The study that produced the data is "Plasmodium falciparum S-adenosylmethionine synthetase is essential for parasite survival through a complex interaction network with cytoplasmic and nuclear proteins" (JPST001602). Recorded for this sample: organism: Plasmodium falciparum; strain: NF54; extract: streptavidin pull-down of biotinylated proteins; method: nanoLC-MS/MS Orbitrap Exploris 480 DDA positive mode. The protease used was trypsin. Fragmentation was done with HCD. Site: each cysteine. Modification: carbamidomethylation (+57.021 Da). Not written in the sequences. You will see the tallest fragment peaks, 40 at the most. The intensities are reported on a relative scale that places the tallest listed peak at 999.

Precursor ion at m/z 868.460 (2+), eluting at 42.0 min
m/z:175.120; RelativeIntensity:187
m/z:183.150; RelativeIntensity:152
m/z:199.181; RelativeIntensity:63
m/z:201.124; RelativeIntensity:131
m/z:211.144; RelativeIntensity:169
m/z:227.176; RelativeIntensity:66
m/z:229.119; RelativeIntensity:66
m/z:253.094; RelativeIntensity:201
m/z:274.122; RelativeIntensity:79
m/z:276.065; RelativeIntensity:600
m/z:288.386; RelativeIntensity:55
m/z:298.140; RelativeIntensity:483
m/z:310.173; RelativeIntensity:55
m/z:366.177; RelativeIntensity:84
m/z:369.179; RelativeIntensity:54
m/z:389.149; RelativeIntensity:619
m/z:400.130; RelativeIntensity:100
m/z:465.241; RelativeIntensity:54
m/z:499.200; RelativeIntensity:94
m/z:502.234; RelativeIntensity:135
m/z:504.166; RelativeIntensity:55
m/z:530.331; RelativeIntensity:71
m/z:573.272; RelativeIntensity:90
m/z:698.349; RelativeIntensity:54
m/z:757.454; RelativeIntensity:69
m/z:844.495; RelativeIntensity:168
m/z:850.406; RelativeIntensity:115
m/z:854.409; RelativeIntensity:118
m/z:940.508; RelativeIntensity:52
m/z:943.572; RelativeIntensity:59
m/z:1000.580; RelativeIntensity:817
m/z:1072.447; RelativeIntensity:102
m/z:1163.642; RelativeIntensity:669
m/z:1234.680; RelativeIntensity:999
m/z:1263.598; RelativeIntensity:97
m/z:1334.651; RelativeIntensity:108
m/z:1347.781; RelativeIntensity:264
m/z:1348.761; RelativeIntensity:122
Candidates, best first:
1. DCLIAYGVSNLLLER (high, 99%)
Mods: only the fixed ones | Elemental formula: C76H126N20O24S | Calculated mass: 1734.8975 Da | Bonds covered: 9 of 14 | Precursor neutral mass: 1734.905 Da
Annotated peaks:
| m/z | ion |
|---|---|
| 175.120 | y1 +R |
| 530.331 | y4 +LLE |
| 757.454 | y6 +NL |
| 844.495 | y7 +S |
| 1000.580 | y9 +GV |
| 1163.642 | y10 +Y |
| 1234.680 | y11 +A |
| 1347.781 | y12 +I |
| 276.065 | b2 +DC |
| 389.149 | b3 +L |
| 502.234 | b4 +I |
| 573.272 | b5 +A |
| 199.181 | LI-28 internal |
| 227.176 | LI internal |
| 274.122 | CL internal |
Further peaks fit a co-eluting peptide: DHM[Oxidation]VLLEFVTAAGITHGMDELYK, 3+, precursor 869.43. Ions: b2 253.094, b3 400.130, b4 499.200, b7 854.409, y11 1263.598, y12 1334.651